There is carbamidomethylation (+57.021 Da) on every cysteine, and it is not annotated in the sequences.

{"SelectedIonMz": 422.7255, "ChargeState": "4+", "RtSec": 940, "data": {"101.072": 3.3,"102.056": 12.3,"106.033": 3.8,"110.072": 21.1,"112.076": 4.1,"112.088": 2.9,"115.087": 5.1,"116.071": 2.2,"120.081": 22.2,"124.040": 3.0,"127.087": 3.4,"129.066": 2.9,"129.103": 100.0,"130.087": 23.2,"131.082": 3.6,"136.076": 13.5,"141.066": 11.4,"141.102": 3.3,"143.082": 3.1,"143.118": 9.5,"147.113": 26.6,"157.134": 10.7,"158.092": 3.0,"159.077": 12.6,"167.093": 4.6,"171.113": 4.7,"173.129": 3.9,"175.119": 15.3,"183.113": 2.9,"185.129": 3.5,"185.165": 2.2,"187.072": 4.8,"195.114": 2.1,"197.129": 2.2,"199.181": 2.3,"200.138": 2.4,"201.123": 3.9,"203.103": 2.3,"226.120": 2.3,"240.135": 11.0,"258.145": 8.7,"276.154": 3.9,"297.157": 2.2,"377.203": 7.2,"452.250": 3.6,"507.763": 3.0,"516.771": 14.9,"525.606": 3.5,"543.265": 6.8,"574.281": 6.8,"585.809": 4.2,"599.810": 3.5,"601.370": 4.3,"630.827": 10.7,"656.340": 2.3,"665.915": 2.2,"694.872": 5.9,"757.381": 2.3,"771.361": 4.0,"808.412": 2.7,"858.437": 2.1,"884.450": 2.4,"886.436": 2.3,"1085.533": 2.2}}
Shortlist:
1) IGEKLDEREAGITEK	almost certain
Calculated mass: 1686.8788 Da | Error: -3.5 ppm | Matched intensity: 51% | Species: Homo sapiens | Stretches of unproven order: R8-G11
Interpreted peaks: 102.056: immonium E, 112.088: immonium R-NH3, 129.103: y1-H2O, 130.087: y1-NH3, 143.118: a2, 147.113: y1, 171.113: b2, 258.145: y2-H2O, 276.154: y2, 377.203: y3, 452.250: y8^2, 507.763: y9-H2O^2, 516.771: y9^2, 525.606: y14^3, 574.281: y10^2, 599.810: b11^2, 630.827: y11^2, 694.872: y12^2

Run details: The sample was sourced from Homo sapiens. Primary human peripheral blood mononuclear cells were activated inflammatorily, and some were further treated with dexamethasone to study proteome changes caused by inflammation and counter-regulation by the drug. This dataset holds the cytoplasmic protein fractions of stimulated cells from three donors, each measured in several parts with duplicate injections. The experiment used HCD for fragmentation.